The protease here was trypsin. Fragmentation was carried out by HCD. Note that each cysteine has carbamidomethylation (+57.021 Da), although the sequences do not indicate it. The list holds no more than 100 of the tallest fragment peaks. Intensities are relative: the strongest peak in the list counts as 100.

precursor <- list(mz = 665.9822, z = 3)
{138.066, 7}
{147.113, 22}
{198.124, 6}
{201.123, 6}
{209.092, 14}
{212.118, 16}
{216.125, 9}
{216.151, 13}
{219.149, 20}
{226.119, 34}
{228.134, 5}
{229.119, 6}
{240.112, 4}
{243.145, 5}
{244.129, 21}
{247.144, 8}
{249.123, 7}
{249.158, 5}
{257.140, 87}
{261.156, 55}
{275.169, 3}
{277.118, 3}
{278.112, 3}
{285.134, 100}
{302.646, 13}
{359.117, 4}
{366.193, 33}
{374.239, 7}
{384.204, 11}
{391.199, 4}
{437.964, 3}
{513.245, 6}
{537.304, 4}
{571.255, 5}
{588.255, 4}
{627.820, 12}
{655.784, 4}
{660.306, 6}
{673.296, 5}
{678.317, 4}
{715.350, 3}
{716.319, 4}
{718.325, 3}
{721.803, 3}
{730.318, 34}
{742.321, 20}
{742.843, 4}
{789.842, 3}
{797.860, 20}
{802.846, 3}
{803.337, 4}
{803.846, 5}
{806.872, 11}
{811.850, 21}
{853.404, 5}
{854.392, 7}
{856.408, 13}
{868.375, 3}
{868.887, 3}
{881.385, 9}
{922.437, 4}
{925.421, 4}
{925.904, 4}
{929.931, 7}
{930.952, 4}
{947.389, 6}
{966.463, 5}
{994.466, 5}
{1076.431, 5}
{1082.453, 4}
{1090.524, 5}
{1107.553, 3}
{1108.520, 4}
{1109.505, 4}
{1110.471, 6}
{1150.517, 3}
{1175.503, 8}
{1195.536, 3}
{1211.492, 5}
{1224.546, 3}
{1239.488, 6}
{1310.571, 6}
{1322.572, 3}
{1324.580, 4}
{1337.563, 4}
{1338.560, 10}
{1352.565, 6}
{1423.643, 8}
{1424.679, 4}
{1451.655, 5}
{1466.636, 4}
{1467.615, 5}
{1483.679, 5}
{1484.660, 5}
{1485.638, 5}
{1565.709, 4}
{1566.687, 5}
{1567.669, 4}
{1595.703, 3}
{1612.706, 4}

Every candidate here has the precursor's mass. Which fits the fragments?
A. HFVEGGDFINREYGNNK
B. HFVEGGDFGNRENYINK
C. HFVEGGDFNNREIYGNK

B: HFVEGGDFGNRENYINK. Series b and y, matched ions: 15 for A, 19 for B and 14 for C.

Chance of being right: 0.99
Ions assigned:
* 147.113 = y1 +K
* 261.156 = y2 +N
* 374.239 = y3 +I
* 537.304 = y4 +Y
* 1107.553 = y9
* 627.820 = y10^2 +F
* 1483.679 = y13 +GGD
* 1612.706 = y14 +E
* 806.872 = y14^2
* 856.408 = y15^2 +V
* 929.931 = y16^2 +F
* 285.134 = b2 +HF
* 384.204 = b3 +V
* 513.245 = b4 +E
* 742.321 = b7 +GGD
* 673.296 = b12^2
* 730.318 = b13^2 +N
* 811.850 = b14^2 +Y
* 925.421 = b16^2 +IN
* 243.145 = y2-H2O
* 244.129 = y2-NH3
* 1090.524 = y9-NH3
* 1595.703 = y14-NH3
* 797.860 = y14-H2O^2
* 366.193 = b3-H2O
* 721.803 = b13-NH3^2
* 802.846 = b14-H2O^2
* 803.337 = b14-NH3^2
* 257.140 = a2
* 660.306 = prec-NH3^3
* 201.123 = internal VE-CO
* 219.149 = internal FV-CO
* 228.134 = internal IN
* 229.119 = internal VE
* 247.144 = internal FV
* 278.112 = internal NY
* 359.117 = internal EGGD
* 391.199 = internal NYI
* 803.846 = b14-NH3^2 M+1